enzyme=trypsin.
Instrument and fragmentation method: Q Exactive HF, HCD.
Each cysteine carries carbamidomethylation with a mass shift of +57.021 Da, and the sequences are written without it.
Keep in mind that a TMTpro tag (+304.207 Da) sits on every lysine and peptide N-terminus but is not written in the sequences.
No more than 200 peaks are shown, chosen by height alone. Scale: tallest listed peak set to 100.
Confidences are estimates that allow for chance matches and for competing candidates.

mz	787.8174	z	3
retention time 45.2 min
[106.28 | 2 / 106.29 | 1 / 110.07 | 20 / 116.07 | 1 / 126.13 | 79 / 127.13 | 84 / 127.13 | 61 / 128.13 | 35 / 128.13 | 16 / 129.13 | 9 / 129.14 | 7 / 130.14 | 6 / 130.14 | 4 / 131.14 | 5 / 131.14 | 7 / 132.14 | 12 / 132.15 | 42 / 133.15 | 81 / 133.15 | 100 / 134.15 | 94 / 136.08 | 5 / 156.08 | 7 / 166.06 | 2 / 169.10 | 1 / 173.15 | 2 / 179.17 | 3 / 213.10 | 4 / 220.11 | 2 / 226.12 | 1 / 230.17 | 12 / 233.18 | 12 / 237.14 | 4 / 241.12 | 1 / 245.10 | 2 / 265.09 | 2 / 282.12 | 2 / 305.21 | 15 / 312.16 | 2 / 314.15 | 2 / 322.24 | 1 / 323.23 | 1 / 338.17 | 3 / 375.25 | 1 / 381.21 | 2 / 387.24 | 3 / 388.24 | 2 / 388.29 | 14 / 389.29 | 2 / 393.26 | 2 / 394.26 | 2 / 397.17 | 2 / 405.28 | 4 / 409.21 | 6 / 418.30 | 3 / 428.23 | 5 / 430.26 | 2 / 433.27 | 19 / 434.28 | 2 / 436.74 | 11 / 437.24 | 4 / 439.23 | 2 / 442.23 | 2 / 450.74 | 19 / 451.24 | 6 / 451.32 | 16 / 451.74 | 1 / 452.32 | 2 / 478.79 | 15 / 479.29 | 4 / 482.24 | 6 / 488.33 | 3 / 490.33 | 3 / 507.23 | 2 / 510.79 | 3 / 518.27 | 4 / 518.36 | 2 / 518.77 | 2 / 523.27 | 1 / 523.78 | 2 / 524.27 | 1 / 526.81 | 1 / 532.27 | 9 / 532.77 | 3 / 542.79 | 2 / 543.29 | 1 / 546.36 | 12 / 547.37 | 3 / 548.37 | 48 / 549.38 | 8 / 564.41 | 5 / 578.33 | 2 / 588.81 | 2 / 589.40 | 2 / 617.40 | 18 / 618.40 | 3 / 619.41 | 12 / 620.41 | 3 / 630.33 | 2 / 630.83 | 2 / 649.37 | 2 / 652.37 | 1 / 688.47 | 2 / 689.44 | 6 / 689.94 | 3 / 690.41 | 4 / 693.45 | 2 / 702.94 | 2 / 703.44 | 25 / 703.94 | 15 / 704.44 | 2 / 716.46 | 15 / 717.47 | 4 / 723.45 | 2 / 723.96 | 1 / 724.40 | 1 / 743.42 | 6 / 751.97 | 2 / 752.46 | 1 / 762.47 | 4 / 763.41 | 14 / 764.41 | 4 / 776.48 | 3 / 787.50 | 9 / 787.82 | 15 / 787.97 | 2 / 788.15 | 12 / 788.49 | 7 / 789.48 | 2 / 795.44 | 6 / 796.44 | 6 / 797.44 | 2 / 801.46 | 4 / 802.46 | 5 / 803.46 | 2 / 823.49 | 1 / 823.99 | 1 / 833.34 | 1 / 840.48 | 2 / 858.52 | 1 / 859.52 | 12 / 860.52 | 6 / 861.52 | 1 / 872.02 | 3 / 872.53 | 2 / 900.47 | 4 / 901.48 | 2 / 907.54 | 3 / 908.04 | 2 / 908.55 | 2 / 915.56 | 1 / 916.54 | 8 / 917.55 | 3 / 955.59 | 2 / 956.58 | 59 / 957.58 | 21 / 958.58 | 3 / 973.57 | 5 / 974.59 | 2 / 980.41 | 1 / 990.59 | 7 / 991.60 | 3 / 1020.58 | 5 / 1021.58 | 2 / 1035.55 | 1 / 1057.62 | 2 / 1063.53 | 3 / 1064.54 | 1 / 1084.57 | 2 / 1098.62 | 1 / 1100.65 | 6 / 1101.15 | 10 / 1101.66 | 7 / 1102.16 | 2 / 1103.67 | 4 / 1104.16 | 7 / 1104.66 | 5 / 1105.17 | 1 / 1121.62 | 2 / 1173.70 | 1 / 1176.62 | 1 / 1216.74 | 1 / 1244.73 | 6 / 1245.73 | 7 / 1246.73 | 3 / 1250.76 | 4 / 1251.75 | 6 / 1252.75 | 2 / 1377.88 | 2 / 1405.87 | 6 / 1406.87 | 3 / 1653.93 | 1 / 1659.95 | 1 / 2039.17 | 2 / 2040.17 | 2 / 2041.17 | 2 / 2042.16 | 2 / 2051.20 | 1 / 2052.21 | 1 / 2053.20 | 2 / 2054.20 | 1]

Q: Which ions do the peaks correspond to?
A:
ion	m/z
y1	451.32
y2	548.37
y3	619.41
y4	762.47
y5	859.52
y5++	430.26
y6	956.58
y6++	478.79
y8++	723.45
y10++	823.49
b1	433.27
b2	546.36
b3	617.40
b4	716.46
b6	916.54
b7	973.57
b8	1405.87
b8++	703.44
b9++	751.97
b11++	872.02
b12++	907.54
a1	405.28
a2	518.36
a3	589.40
a4	688.47
a8	1377.88
parent+++	787.82
int(AP)	169.10
int(PE(me))	241.12
int(PE(me)A)	312.16
int(PPE(me))	338.17
int(PPE(me)A)	409.21
int(GK)	490.33
int(AEGK)	690.41
intact tag	305.21
reporter	126.13
reporter	127.13
reporter	127.13
reporter	128.13
reporter	128.13
reporter	129.13
reporter	129.14
reporter	130.14
reporter	130.14
reporter	131.14
reporter	131.14
reporter	132.14
reporter	132.15
reporter	133.15
reporter	133.15
reporter	134.15
b1 isotope	434.28
y1 isotope	452.32
y6++ isotope	479.29
y2 isotope	549.38
b3 isotope	618.40
y3 isotope	620.41
b8++ isotope	703.94
b8++ 2nd isotope	704.44
b4 isotope	717.47
y8++ isotope	723.96
b9++ isotope	752.46
parent+++ isotope	788.15
y10++ isotope	823.99
y5 isotope	860.52
y5 2nd isotope	861.52
b11++ isotope	872.53
b12++ isotope	908.04
b12++ 2nd isotope	908.55
b6 isotope	917.55
y6 isotope	957.58
y6 2nd isotope	958.58
b8 isotope	1406.87

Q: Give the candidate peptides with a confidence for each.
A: QLAVAEGKPPE(me)APK - 90%

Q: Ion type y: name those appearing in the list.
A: y1, y2, y3, y4, y5, y6, y8 and y10.

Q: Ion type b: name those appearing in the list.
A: b1, b2, b3, b4, b6, b7, b8, b9, b11 and b12.